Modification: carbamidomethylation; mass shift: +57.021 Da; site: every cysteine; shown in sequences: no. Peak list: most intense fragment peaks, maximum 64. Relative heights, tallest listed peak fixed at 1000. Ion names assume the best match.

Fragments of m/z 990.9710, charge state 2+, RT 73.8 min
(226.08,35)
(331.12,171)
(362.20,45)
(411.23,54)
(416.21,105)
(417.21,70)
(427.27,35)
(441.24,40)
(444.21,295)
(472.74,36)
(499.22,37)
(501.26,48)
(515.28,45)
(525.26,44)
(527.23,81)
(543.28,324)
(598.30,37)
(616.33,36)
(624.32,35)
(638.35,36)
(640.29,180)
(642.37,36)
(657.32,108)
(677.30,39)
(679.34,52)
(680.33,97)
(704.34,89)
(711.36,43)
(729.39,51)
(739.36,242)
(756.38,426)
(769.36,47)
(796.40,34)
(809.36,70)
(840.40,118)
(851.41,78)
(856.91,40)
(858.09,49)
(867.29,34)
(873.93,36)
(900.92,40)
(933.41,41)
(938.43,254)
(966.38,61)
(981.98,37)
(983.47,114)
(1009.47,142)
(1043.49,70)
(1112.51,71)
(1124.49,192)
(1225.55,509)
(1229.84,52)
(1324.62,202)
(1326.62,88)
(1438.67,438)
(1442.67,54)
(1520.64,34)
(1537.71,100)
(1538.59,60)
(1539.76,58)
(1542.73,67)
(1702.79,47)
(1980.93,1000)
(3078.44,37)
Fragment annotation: 704.34 = y(6), 851.41 = y(7) +F, 938.43 = y(8) +S, 1009.47 = y(9) +A, 1124.49 = y(10) +D, 1225.55 = y(11) +T, 1324.62 = y(12) +V, 1438.67 = y(13) +N, 1537.71 = y(14) +V, 769.36 = y(14)++, 331.12 = b(3) +SEN, 444.21 = b(4) +I, 543.28 = b(5) +V, 657.32 = b(6) +N, 756.38 = b(7) +V, 1043.49 = b(10) +TDA, 873.93 = y(16)-H2O++, 525.26 = b(5)-H2O, 640.29 = b(6)-NH3, 739.36 = b(7)-NH3, 840.40 = b(8)-NH3, 1112.51 = b(11)-H2O, 515.28 = a(5), 981.98 = precursor-H2O++, 1980.93 = precursor, 441.24 = internal-NIVN
Candidate: SENIVNVTDASFDDDVLK (high, 99%)
Molecular formula: C84H133N21O34
Theoretical neutral mass: 1979.9324 Da
Intensity explained: 73%
Neutral mass: 1979.927 Da
Order taken from the database: S1-N3, D13-K18

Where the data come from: The proteins had been digested by trypsin. Acquisition was done on timsTOF Pro.